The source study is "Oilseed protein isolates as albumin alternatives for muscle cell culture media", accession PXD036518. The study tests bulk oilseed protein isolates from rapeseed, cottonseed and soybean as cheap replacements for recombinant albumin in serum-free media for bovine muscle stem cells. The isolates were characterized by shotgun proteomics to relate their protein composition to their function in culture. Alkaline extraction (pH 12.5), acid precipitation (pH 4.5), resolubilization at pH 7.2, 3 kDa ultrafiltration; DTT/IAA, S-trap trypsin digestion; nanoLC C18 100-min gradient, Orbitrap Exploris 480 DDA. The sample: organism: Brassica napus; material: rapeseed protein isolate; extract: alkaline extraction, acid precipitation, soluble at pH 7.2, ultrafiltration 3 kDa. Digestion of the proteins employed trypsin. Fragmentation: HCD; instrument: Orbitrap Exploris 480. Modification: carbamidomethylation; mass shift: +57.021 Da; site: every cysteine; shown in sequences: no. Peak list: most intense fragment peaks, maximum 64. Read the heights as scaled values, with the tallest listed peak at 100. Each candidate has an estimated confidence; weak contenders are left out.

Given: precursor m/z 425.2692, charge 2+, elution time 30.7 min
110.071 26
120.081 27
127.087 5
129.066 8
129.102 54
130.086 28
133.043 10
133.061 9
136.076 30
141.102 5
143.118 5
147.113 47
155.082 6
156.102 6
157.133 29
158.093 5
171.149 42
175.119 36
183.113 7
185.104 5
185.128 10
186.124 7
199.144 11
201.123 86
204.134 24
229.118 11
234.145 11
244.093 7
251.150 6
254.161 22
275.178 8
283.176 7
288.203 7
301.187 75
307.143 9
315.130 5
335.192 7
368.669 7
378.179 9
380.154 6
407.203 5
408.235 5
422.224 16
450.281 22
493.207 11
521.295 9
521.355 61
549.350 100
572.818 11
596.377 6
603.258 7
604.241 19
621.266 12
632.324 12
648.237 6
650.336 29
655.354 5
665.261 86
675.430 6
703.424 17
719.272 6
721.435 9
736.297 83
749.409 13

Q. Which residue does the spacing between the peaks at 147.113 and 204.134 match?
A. It works out to 57.021, which fits glycine (G) (residue mass 57.021).

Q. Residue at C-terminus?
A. Lysine, symbol K.

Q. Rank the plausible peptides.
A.
  PRPVVPGK (prob. 0.98)

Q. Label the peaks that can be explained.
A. b5 (549.350) | y3 (301.187) | a5 (521.355) | y1-H2O (129.102) | y1 (147.113) | y1-NH3 (130.086) | y2 (204.134) | b4 (450.281) | b2 (254.161) | b7 (703.424) | b5²⁺ (275.178) | y3-H2O (283.176) | y2-H2O (186.124) | a7 (675.430) | y6 (596.377)